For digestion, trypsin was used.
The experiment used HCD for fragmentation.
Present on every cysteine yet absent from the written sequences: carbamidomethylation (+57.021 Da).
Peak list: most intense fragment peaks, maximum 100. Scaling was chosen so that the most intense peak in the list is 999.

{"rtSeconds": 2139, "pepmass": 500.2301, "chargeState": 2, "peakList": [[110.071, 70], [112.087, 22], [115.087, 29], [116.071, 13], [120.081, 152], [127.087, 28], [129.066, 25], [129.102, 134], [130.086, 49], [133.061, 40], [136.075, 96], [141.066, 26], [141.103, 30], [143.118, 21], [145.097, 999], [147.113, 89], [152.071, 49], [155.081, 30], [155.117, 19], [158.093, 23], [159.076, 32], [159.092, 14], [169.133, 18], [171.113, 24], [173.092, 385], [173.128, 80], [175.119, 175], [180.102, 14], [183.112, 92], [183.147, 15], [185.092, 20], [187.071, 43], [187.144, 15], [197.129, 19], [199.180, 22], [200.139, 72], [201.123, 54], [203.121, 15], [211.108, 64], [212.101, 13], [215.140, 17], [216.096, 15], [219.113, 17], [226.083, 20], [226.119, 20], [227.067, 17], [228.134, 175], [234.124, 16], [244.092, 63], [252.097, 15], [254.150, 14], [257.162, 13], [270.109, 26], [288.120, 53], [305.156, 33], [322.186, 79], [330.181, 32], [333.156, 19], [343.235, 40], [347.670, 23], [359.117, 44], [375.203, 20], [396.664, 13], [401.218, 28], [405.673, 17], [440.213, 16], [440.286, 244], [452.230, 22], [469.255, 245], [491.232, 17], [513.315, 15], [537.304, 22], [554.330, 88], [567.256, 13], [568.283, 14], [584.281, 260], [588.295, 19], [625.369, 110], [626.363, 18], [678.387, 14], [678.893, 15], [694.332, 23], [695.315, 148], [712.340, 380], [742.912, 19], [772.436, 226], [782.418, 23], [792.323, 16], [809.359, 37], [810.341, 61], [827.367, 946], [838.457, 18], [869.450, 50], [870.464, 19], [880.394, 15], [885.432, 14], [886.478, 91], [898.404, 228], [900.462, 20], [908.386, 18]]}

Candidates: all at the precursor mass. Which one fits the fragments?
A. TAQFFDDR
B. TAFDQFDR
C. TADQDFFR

C, peptide TADQDFFR.

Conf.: 99%
What each peak is: 112.09 [R-NH3 immonium], 120.08 [F immonium], 145.10 [a2], 155.08 [b2-H2O], 158.09 [y1-NH3], 159.08 [internal AD-CO], 173.09 [b2], 175.12 [y1], 187.07 [internal AD], 216.10 [internal DQ-CO], 244.09 [internal DQ], 270.11 [b3-H2O], 288.12 [b3], 322.19 [y2], 347.67 [y5-H2O^2], 359.12 [internal DQD], 405.67 [y6-NH3^2], 452.23 [y3-NH3], 469.26 [y3], 567.26 [y4-NH3], 584.28 [y4], 694.33 [y5-H2O], 695.32 [y5-NH3], 712.34 [y5], 809.36 [y6-H2O], 810.34 [y6-NH3], 827.37 [y6], 880.39 [y7-H2O], 898.40 [y7]
Likely also present: LNFANPPVK (2+, m/z 500.29): 147.11 [y1], 228.13 [b2], 343.24 [y3], 375.20 [b3], 440.29 [y4], 554.33 [y5], 625.37 [y6], 772.44 [y7], 886.48 [y8]